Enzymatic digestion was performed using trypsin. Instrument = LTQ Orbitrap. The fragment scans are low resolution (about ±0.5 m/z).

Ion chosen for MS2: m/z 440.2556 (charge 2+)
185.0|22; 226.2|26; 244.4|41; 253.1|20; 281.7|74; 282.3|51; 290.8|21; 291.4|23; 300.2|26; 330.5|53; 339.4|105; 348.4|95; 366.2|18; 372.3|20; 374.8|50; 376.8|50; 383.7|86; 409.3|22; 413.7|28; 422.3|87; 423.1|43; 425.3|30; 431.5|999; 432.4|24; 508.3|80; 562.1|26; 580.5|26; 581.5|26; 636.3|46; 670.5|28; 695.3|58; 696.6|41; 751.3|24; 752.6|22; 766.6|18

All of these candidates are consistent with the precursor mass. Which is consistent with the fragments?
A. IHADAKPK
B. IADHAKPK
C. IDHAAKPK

Candidate B: IADHAKPK. Per candidate, the matched b and y ions number 6 for A, 12 for B and 7 for C.

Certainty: 0.98
Peaks accounted for: {"y2": 244.4, "y3": 372.3, "y5": 580.5, "y5^2": 290.8, "y6": 695.3, "y6^2": 348.4, "y7": 766.6, "y7^2": 383.7, "b2": 185.0, "b3": 300.2, "b5": 508.3, "b6": 636.3, "y2-H2O": 226.2, "y6-H2O^2": 339.4, "precursor-H2O^2": 431.5}